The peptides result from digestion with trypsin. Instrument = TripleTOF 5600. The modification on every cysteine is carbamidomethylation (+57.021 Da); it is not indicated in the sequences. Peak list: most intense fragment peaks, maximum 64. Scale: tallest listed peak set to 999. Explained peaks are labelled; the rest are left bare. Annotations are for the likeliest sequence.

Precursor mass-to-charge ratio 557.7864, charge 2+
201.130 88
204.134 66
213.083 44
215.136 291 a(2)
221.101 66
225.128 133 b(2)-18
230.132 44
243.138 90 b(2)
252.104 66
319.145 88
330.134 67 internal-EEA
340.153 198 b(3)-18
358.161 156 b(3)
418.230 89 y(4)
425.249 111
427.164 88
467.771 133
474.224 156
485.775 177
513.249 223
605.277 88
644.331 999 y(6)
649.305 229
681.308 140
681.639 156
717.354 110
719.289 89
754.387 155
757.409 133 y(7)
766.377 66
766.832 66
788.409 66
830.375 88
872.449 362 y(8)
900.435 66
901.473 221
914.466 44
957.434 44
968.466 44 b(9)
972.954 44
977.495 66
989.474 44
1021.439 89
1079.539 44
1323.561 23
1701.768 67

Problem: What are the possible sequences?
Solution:
#1 ELDIPEEAAK	0.99

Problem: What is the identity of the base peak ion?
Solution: m/z 644.331 is assigned as y(6), that is, the last 6 residues (PEEAAK), charge 1+.